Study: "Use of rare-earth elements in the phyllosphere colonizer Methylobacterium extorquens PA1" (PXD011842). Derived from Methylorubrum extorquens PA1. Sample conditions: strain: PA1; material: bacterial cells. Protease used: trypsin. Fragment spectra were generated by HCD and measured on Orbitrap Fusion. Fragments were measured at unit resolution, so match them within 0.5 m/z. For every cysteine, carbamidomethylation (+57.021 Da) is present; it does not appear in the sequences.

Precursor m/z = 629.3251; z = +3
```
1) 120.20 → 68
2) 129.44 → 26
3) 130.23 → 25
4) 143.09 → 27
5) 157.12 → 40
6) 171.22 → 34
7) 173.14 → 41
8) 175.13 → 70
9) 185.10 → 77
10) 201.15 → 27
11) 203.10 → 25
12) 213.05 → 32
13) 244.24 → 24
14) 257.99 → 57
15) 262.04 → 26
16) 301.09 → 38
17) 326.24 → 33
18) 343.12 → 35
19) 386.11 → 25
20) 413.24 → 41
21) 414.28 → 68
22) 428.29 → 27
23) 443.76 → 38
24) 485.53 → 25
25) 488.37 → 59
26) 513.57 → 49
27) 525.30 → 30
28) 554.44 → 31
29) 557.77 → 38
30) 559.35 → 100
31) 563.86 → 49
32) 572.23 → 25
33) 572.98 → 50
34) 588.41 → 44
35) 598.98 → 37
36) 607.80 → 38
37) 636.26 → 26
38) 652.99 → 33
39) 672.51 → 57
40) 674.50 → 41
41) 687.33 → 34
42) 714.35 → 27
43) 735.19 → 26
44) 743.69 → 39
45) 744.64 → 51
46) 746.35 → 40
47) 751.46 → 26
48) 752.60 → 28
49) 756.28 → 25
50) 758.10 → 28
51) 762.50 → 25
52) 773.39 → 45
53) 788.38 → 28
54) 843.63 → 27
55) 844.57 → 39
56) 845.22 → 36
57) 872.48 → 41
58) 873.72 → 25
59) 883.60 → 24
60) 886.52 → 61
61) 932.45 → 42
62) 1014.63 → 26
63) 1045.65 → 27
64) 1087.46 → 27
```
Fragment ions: 175.13 (y1) | 488.37 (y4) | 559.35 (y5) | 672.51 (y6) | 872.48 (y8) | 557.77 (y10^2) | 743.69 (y14^2) | 201.15 (b3^2) | 773.39 (b7) | 886.52 (b8) | 443.76 (b8^2) | 1014.63 (b9) | 572.23 (b10^2) | 607.80 (b11^2) | 157.12 (y1-18) | 244.24 (y2-18) | 756.28 (b14^2 or b7-17)
Best candidate: EDRAEGDLQQ(+0.98)ALAILSR
How sure: 95%
Modified residues: deamidation on Q10
Theoretical neutral mass: 1884.9541 Da
Precursor mass error: -0.3 ppm
Bond coverage: 9 of 16
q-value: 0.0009
Measured neutral mass: 1884.953 Da